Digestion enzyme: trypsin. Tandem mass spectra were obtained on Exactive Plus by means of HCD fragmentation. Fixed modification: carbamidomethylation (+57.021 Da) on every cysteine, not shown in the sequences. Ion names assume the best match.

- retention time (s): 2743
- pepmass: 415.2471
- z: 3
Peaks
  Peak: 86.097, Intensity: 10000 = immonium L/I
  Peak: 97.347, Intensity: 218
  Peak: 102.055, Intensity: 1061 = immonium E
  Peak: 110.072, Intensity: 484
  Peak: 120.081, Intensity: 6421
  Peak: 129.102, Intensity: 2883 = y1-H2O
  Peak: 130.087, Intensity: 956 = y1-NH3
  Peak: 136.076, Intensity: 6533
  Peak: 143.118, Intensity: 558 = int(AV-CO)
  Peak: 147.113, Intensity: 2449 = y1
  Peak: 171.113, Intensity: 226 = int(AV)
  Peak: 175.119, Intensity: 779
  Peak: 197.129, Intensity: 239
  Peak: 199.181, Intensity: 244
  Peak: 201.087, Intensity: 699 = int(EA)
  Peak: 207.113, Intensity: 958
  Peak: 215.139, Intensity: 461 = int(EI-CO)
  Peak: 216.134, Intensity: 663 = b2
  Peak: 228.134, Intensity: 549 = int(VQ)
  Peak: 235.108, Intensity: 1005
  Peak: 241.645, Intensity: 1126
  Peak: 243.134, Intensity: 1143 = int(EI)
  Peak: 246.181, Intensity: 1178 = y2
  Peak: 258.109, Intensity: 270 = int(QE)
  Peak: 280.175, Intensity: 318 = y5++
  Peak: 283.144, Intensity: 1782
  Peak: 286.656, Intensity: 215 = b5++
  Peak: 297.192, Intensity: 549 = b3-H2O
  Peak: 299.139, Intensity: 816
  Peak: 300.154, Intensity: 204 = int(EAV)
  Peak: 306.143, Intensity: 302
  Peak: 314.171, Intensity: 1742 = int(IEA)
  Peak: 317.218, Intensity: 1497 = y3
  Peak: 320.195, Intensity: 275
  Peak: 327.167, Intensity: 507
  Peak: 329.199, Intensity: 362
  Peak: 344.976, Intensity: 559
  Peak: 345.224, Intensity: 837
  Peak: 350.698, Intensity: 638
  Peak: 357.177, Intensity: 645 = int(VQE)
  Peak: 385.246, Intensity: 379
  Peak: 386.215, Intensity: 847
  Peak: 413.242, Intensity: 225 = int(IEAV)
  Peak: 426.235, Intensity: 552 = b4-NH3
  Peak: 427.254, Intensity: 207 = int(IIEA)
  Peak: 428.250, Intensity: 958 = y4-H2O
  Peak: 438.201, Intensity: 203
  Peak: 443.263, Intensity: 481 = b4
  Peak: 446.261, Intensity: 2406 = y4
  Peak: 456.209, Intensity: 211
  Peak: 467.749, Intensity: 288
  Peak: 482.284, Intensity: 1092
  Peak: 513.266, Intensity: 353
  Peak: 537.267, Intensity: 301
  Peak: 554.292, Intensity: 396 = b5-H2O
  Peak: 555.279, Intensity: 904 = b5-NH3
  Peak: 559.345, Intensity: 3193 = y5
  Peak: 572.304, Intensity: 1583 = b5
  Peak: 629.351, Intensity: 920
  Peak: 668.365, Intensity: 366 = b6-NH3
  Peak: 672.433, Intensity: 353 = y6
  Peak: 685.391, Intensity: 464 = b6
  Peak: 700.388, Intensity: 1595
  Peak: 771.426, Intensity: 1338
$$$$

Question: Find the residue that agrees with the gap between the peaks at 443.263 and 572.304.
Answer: Taking the difference yields 129.041, in agreement with glutamate (E), residue mass 129.043.

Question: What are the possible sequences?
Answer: SKVQEIIEAVK
Confidence in the match: 99%
Close rivals: nothing close
Looks chimeric with: FYYAAFHAVR, charge 3, m/z 415.55; its peaks: y1 175.119, y3 345.224, y4 482.284, y5 629.351, y6 700.388, y7 771.426